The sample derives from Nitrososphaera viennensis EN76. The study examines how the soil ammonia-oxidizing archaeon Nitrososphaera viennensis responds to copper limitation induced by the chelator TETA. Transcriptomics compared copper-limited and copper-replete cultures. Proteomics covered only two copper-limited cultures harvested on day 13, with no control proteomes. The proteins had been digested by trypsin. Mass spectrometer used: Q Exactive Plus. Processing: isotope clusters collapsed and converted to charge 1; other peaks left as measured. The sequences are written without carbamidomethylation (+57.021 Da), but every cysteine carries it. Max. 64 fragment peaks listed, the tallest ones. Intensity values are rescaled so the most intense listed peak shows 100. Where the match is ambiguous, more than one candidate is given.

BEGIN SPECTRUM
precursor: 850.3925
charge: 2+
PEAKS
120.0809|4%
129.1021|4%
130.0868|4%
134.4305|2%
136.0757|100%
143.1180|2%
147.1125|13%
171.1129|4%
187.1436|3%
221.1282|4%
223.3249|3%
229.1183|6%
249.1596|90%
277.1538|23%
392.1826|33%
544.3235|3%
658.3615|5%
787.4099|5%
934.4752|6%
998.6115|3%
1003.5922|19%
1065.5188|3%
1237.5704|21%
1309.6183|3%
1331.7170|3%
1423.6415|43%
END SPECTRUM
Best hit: YLDAGDMFENHFLK
Match confidence: almost certain
Also possible: none found
Modified residues: none | Intensity explained: 89% | Bond coverage: 9 of 13 | Observed mass: 1698.770 Da
Fragment annotation:
ion	m/z
Y immonium	136.0757
a2	249.1596
y12	1423.6415
b3	392.1826
b2	277.1538
y10	1237.5704
y1	147.1125
internal LD	229.1183
y7	934.4752
y6	787.4099
y5	658.3615
y1-H2O	129.1021
y1-NH3	130.0868
F immonium	120.0809
y8	1065.5188
y4	544.3235